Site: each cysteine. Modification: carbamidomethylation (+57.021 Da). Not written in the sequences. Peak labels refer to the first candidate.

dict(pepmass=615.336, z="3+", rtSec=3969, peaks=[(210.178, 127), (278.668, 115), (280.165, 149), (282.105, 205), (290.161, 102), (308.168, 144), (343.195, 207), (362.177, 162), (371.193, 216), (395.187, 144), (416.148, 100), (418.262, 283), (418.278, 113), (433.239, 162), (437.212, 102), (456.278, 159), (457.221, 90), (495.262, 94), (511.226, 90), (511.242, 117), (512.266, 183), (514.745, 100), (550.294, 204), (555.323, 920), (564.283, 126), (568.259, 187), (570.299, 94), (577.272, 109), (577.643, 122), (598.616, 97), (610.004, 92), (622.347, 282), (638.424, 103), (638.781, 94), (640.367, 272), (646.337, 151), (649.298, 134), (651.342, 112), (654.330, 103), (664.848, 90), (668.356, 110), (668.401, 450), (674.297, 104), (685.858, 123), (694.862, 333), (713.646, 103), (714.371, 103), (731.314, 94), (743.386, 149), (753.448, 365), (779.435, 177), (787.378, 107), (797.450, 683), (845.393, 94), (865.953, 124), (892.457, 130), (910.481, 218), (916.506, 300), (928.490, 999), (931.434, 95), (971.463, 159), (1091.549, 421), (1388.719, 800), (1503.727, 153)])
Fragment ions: 308.168 internal-LHG | 343.195 internal-KVD | 418.262 y4 | 437.212 internal-ELHG | 456.278 b4 | 555.323 y5 | 577.643 y15³⁺ | 622.347 b6-H2O | 640.367 b6 | 646.337 y11²⁺ | 668.401 y6 | 685.858 y12-H2O²⁺ | 694.862 y12²⁺ | 753.448 b7 | 779.435 y7-H2O | 797.450 y7 | 865.953 y15²⁺ | 910.481 y8-H2O | 916.506 b8 | 928.490 y8 | 1091.549 y9 | 1388.719 y12 | 1503.727 y13
Interpretation: LKVDPSLYMELHGITK (99%)
Intensity explained: 61%; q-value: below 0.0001; Protein: Complement C4 (c4, A0A6P6LD37); Measured neutral mass: 1842.986 Da

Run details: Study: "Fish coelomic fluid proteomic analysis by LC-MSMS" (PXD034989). Protease used: trypsin. The instrument in this experiment was timsTOF Pro.